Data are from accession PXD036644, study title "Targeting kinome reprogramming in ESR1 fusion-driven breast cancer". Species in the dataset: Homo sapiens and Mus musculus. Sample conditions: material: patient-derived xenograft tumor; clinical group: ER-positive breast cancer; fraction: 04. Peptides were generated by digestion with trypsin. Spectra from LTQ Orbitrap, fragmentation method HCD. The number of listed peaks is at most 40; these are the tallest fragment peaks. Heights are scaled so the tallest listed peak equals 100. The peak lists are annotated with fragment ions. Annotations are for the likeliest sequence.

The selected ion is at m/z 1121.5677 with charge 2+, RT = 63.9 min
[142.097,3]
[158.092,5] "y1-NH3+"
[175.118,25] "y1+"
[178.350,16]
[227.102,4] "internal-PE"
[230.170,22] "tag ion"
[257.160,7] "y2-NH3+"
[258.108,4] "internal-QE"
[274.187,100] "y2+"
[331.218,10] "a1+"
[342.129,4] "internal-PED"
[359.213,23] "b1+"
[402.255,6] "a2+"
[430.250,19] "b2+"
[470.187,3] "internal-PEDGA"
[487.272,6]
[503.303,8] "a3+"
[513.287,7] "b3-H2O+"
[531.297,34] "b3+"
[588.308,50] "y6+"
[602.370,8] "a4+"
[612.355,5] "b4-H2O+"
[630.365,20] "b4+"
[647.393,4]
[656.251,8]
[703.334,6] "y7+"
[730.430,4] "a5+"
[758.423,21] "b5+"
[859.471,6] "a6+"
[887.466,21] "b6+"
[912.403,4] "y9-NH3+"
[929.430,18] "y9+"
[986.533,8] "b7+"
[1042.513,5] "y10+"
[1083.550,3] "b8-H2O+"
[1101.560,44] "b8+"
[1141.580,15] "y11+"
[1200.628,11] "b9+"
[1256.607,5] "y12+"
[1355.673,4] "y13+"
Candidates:
- (tmt)-EATVQEVDVIPEDGAADVR, probability 0.85
- (tmt)-EATVQEVDVIPEDAGADVR, probability 0.10
These differ by one swap of neighbours.
Mods: a TMT 6/10/11-plex tag on the N-terminus
Formula: C92[13C]4H157N24[15N]O36
Precursor error: -5.3 ppm
Share of listed intensity explained: 94%
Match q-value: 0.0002
From protein: Putative GTP-binding protein 6 (GTPBP6, O43824)
Residues: 481-499
Taxon: Homo sapiens
Order not fixed by the main ion series: P11-E12, G14-D17